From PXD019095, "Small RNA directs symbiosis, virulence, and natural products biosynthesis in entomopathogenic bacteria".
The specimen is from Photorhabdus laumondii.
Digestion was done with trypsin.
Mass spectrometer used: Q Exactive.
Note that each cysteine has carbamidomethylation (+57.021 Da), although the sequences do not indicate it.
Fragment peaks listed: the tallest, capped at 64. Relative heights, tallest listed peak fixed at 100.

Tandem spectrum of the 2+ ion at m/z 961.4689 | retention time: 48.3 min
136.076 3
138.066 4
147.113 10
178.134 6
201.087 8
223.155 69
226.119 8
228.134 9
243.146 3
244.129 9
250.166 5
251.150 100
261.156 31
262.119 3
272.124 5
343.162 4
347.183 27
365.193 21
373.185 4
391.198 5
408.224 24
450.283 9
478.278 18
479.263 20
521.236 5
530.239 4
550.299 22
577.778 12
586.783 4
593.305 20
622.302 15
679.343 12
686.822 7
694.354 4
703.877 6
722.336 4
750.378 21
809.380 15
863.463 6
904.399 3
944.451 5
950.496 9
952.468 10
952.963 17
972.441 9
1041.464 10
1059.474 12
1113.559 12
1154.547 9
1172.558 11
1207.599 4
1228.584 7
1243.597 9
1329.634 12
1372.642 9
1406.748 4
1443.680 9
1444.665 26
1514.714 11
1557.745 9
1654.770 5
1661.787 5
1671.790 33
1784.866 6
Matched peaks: 147.11 y1; 261.16 y2; 408.22 y3; 479.26 y4; 550.30 y5; 679.34 y6; 750.38 y7; 863.46 y8; 950.50 y9; 1113.56 y10; 1228.58 y11; 1329.63 y12; 1444.67 y13; 1557.75 y14; 1671.79 y15; 1784.87 y16; 251.15 b2; 365.19 b3; 478.28 b4; 593.31 b5; 694.35 b6; 809.38 b7; 972.44 b8; 1059.47 b9; 530.24 b9++; 1172.56 b10; 586.78 b10++; 1243.60 b11; 622.30 b11++; 1372.64 b12; 686.82 b12++; 1443.68 b13; 722.34 b13++; 1514.71 b14; 1661.79 b15; 243.15 y2-H2O; 244.13 y2-NH3; 391.20 y3-NH3; 1654.77 y15-NH3; 347.18 b3-H2O; 1041.46 b9-H2O; 521.24 b9-H2O++; 1154.55 b10-H2O; 577.78 b10-H2O++; 223.16 a2; 450.28 a4; 944.45 a8; 952.47 parent-H2O++; 952.96 parent-NH3++; 201.09 int AE; 228.13 int LN; 262.12 int FN; 272.12 int AEA; 343.16 int NID; 136.08 Imm-Y
Sequence: HLNIDTDYSIAEAAFNK (99%)
PTMs: none
Molecular formula: C85H128N22O29
Calculated monoisotopic mass: 1920.9218 Da
Error: +0.8 ppm
Bonds covered: 16 of 16
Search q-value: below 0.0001
Protein: Maltodextrin-binding protein (malE, A0A6L9JMS6)
Protein's organism: Photorhabdus laumondii
Residues whose order the peaks leave open: none